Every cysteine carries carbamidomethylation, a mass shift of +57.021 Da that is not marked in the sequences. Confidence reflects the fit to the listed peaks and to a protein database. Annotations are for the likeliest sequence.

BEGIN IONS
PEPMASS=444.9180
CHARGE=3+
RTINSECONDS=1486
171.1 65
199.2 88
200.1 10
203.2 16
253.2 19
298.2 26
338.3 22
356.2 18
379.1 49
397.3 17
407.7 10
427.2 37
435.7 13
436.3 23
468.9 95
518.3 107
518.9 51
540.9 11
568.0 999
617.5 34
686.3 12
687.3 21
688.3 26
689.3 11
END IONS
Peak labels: 171.1 = a2, 199.2 = b2, 298.2 = b3, 436.3 = b5-H2O, 468.9 = y8 2+, 518.3 = y9 2+, 568.0 = y10 2+, 617.5 = y11 2+
Ranking: {"VVVVGRQVNEPH": "probable"}
PTMs: none
Molecular formula: C58H97N19O17
Theoretical neutral mass: 1331.7310 Da
Precursor mass error: +0.9 ppm
Intensity explained: 81%
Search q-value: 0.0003
Neutral mass: 1331.732 Da
Cleavage: one end was not made by the enzyme

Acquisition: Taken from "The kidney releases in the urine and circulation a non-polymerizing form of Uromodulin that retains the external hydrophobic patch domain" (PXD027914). The sample was taken from Homo sapiens. Digested with chymotrypsin. For these spectra the fragmentation method was CID. Fragment m/z values are accurate only to about 0.5.